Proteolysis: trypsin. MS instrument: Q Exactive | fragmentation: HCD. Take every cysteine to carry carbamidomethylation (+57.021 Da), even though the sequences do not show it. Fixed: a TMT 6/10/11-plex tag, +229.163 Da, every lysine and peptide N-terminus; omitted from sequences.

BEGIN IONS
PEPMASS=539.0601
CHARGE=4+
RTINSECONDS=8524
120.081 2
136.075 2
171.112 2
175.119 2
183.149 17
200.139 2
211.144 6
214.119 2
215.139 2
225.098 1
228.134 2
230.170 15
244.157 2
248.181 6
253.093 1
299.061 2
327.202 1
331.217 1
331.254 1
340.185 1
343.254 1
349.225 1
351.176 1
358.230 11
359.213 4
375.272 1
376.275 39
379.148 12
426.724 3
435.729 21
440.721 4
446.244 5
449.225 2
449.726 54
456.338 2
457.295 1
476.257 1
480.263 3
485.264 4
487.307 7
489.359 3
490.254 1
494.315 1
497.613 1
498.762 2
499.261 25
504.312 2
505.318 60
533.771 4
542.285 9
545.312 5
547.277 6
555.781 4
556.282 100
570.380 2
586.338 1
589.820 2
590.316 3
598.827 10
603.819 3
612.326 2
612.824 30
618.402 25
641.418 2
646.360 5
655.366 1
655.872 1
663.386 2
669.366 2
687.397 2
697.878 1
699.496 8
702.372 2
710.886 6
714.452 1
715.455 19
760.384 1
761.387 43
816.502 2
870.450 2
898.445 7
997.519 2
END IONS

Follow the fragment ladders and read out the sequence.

The precursor m/z of 539.0601 at charge 4+ translates to a neutral mass of 2152.211 Da.

y ions: C-terminus first, starting mass water plus a proton (19.018):
y1 376.275: +357.257 = K(+229.16)
y2 505.318: +129.043 = E
y3 618.402: +113.084 = L/I
y4 715.455: +97.053 = P
y5 816.502: +101.047 = T
From the last y ion to the whole peptide (MH+): 1336.72 = an unread stretch

b-ion ladder, read starting at the N-terminus, from a single proton (1.007):
b1 359.213: +358.206 = E with the terminal +229.16
b2 446.244: +87.031 = S
b3 545.312: +99.068 = V
b4 646.360: +101.048 = T
b5 761.387: +115.027 = D
b6 898.445: +137.058 = H
b7 997.519: +99.074 = V

The complement of y 816.502 lies 340.20 from b 997.519: an unread stretch

From these steps alone: ESVTDHV[gap 340.20]TPLEK. L = Leu or Ile.

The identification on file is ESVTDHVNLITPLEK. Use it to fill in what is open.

- NLI: calculated 340.211, observed 340.20
Its calculated mass is 2152.215 Da, and the precursor gives 2152.211.

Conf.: very strong
Peak labels:
376.275	y1 +K
505.318	y2 +E
618.402	y3 +L
715.455	y4 +P
358.230	y4++
816.502	y5 +T
359.213	b1 +E
446.244	b2 +S
545.312	b3 +V
646.360	b4 +T
761.387	b5 +D
898.445	b6 +H
449.726	b6++
997.519	b7 +V
499.261	b7++
556.282	b8++ +N
612.824	b9++ +L
669.366	b10++ +I
487.307	y2-H2O
244.157	y2-H2O++
349.225	y4-H2O++
440.721	b6-H2O++
490.254	b7-H2O++
547.277	b8-H2O++
603.819	b9-H2O++
710.886	b11-H2O++
331.217	a1
870.450	a6
183.149	internal-PL-CO
200.139	internal-NL-CO
211.144	internal-PL
214.119	internal-VN
215.139	internal-IT
225.098	internal-DH-CO
228.134	internal-NL
253.093	internal-DH
327.202	internal-VNL
340.185	internal-PLE
351.176	internal-HVN
230.170	tag ion